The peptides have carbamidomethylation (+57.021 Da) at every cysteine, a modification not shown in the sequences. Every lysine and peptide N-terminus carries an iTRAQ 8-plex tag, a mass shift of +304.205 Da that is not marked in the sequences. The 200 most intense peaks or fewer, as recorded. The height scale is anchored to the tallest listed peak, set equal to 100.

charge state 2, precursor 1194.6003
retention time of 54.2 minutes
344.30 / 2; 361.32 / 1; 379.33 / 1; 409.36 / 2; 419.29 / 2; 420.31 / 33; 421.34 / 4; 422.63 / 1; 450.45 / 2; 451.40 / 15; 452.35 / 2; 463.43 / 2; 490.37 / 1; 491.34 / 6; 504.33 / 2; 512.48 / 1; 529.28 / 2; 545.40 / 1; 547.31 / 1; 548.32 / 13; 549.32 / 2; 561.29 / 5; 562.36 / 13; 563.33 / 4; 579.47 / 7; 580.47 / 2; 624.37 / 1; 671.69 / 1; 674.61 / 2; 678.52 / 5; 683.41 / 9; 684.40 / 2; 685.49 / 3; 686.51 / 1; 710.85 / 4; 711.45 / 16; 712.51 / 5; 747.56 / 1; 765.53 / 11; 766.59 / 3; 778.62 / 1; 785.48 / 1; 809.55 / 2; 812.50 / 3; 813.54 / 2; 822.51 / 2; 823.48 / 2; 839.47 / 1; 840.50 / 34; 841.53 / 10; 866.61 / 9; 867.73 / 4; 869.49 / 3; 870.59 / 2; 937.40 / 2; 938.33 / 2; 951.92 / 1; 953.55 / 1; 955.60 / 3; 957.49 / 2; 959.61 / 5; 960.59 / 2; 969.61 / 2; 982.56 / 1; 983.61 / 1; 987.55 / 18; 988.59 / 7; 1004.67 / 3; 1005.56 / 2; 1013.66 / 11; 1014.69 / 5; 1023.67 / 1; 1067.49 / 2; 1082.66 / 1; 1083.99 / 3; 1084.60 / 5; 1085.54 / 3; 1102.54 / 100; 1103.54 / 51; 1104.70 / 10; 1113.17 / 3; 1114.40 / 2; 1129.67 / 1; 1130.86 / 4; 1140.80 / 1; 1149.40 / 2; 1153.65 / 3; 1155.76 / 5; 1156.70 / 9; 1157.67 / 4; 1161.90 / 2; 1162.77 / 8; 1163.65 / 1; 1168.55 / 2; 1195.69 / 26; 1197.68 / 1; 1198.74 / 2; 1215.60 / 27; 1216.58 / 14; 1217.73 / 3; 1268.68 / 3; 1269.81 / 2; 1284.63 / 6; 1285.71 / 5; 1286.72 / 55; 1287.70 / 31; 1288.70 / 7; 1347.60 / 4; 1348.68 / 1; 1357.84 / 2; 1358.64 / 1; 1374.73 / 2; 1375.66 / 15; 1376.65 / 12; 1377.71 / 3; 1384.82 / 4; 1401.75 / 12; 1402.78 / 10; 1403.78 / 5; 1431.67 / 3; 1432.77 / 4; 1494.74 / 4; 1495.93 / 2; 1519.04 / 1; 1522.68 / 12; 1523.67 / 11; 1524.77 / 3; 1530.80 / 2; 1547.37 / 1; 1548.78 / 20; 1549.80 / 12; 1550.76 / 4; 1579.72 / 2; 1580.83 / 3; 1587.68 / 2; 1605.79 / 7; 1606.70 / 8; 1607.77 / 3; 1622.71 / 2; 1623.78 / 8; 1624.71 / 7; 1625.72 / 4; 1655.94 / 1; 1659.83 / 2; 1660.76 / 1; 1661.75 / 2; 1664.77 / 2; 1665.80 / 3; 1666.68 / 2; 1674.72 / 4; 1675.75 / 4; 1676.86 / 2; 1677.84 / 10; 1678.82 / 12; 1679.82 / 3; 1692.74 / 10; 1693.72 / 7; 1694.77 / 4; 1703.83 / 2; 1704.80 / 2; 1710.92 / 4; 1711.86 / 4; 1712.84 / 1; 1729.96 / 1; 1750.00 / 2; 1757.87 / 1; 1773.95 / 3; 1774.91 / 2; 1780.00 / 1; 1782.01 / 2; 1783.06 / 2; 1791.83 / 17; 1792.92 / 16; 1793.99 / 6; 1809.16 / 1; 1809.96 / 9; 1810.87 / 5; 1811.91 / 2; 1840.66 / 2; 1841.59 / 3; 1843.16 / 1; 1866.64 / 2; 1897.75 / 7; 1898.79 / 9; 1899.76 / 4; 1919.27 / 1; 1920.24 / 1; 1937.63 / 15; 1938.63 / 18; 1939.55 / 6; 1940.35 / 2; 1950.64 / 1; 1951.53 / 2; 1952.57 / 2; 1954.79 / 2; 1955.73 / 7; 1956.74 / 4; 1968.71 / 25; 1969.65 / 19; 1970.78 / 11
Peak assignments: 451.40: y1 +K, 579.47: y2 +Q, 678.52: y3 +V, 765.53: y4 +S, 866.61: y5 +T, 1013.66: y6 +F, 1286.72: y8 +IC, 1401.75: y9 +D, 1548.78: y10 +F, 1677.84: y11 +E, 420.31: b1 +D, 491.34: b2 +A, 548.32: b3 +G, 711.45: b4 +Y, 840.50: b5 +E, 987.55: b6 +F, 1102.54: b7 +D, 1215.60: b8 +I, 1375.66: b9 +C, 1522.68: b10 +F, 1623.78: b11 +T, 1710.92: b12 +S, 1809.96: b13 +V, 561.29: y2-H2O, 562.36: y2-NH3, 1156.70: y7-NH3, 1268.68: y8-H2O, 1384.82: y9-NH3, 1659.83: y11-H2O, 1084.60: b7-H2O, 1605.79: b11-H2O, 1692.74: b12-H2O, 1791.83: b13-H2O, 463.43: a2, 683.41: a4, 812.50: a5, 1347.60: a9, 1494.74: a10, 421.34: b1 iso1, 452.35: y1 iso1, 549.32: b3 iso1, 563.33: y2-NH3 iso1, 580.47: y2 iso1, 712.51: b4 iso1, 766.59: y4 iso1, 841.53: b5 iso1, 867.73: y5 iso1, 988.59: b6 iso1, 1014.69: y6 iso1, 1085.54: b7-H2O iso1, 1103.54: b7 iso1, 1157.67: y7-NH3 iso1, 1216.58: b8 iso1, 1269.81: y8-H2O iso1, 1287.70: y8 iso1, 1376.65: b9 iso1, 1402.78: y9 iso1, 1523.67: b10 iso1, 1549.80: y10 iso1, 1624.71: b11 iso1, 1660.76: y11-H2O iso1, 1678.82: y11 iso1, 1693.72: b12-H2O iso1, 1711.86: b12 iso1, 1792.92: b13-H2O iso1, 1810.87: b13 iso1
Assignment: DAGYEFDICFTSVQK
Reliability: confident, 99%
Elemental formula: C93[13C]14H162N24[15N]2O33S; Monoisotopic mass: 2387.1929 Da; Mass error: -2.9 ppm; Share of listed intensity explained: 65%; Bonds covered: 14 of 14; Protein: Phosphoglycerate mutase 1 (Pgam1, P25113); Observed mass: 2387.186 Da

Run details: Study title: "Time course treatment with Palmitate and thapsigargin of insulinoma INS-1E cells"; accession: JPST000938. The sample derives from Rattus rattus. Sample conditions: material: INS-1E insulinoma cells; strain: INS-1E. The proteins had been digested by trypsin. The fragmentation method was CID, and the measurements were made on LTQ Orbitrap Velos. Fragment masses are of low resolution, good to about 0.5 m/z.